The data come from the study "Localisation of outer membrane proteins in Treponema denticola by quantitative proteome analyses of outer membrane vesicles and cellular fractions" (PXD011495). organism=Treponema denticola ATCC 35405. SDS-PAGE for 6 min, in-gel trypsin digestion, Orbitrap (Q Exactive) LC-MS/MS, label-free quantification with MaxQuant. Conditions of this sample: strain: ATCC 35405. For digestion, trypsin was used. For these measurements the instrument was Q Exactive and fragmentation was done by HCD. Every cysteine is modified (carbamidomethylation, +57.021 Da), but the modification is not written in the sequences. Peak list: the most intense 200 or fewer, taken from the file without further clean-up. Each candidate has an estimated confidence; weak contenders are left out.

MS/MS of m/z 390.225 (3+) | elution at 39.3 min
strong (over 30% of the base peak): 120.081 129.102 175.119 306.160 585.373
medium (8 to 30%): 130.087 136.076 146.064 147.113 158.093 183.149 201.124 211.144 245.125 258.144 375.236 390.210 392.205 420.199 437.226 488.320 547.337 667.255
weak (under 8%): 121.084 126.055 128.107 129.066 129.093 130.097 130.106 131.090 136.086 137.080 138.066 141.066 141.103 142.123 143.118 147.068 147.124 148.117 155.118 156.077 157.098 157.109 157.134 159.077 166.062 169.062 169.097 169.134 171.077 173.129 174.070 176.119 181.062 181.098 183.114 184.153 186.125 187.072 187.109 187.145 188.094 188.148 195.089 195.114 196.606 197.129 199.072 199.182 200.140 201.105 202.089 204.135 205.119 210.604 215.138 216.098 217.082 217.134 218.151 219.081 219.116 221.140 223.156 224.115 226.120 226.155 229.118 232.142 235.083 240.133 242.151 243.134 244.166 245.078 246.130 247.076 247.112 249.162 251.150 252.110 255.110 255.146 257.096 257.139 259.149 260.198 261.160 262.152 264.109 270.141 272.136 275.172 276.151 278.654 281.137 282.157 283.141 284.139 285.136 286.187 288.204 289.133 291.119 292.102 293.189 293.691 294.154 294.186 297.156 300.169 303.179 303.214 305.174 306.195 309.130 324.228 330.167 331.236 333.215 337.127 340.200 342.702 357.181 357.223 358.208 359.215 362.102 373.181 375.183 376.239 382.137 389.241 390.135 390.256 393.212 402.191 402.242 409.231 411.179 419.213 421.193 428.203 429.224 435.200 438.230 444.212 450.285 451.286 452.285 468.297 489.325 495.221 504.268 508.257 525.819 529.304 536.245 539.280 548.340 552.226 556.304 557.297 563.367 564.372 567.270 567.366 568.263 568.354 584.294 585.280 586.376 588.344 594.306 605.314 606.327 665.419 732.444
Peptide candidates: {"KGNHFPILSR": 0.99}
Formula: C53H85N17O13
Monoisotopic mass: 1167.6513 Da
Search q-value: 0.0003
Neutral mass: 1167.653 Da
Stretches of unproven order: K1-G2
Fragment assignments: 120.081 imm F, 175.119 y1, 585.373 y5, 437.226 b4, 375.236 y3, 183.149 int. PI-CO, 420.199 b4-NH3, 488.320 y4, 201.124 int. LS, 211.144 int. PI, 158.093 y1-NH3, 245.125 y2-NH3, 586.376 y5 isotope, 121.084 imm F isotope, 358.208 y3-NH3, 262.152 y2, 409.231 a4, 293.189 y5++, 283.141 b3-NH3, 309.130 int. GNH, 438.230 b4 isotope, 183.114 int. LS-H2O, 324.228 int. PIL, 584.294 b5, 252.110 int. NH, 419.213 b4-H2O, 219.116 b4++, 210.604 b4-NH3++, 567.270 b5-NH3, 732.444 y6, 376.239 y3 isotope, 489.325 y4 isotope, 186.125 b2, 300.169 b3, 567.366 y5-H2O, 173.129 int. LS-CO, 285.136 int. HF, 224.115 int. NH-CO, 157.109 y1-H2O, 284.139 b5-NH3++, 357.223 y3-H2O, 556.304 a5, 293.691 y5++ isotope, 257.139 int. HF-CO, 282.157 b3-H2O, 169.097 b2-NH3, 184.153 int. PI-CO isotope, 246.130 y2-NH3 isotope